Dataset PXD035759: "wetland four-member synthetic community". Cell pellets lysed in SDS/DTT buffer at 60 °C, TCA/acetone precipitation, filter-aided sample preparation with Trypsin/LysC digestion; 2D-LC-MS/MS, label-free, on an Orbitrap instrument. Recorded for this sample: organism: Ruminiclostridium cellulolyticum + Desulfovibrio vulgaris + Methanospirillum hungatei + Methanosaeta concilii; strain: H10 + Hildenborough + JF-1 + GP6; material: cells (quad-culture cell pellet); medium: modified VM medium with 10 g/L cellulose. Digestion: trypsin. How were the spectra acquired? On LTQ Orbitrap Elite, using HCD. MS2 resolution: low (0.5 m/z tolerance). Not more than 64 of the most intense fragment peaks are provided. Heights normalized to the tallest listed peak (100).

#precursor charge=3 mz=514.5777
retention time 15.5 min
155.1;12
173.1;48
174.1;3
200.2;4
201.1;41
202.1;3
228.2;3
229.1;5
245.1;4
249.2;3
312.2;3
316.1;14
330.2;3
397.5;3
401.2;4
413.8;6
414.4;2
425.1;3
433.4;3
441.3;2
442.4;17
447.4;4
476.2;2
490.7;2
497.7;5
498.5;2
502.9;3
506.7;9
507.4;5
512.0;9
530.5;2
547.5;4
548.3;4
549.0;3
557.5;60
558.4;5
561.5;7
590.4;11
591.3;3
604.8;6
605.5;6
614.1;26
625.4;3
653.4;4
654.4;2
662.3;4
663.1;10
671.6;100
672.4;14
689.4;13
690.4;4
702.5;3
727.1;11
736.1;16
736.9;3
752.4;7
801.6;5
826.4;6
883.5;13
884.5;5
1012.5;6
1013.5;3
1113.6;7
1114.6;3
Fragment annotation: 173.1 is a2, 201.1 is b2, 316.1 is b3, 401.2 is a4, 413.8 is y7 2+, 442.4 is y8 2+, 476.2 is y4, 506.7 is y9 2+, 557.5 is y10 2+, 590.4 is y5, 591.3 is y5 iso1, 614.1 is y11 2+, 671.6 is y12 2+, 689.4 is y6, 690.4 is y6 iso1, 727.1 is y13-H2O 2+, 736.1 is y13 2+, 826.4 is y7, 883.5 is y8, 884.5 is y8 iso1, 1012.5 is y9, 1013.5 is y9 iso1, 1113.6 is y10, 1114.6 is y10 iso1
Ranking:
1. AEDITEGHVNRVSD, 99%
Modifications: none | Theoretical neutral mass: 1540.7118 Da | Error: -0.3 ppm | Source protein: Major tropism determinant N-terminal domain-containing protein (Ccel_1095, B8HZV4) | Protein positions: 115-128 | Precursor neutral mass: 1540.711 Da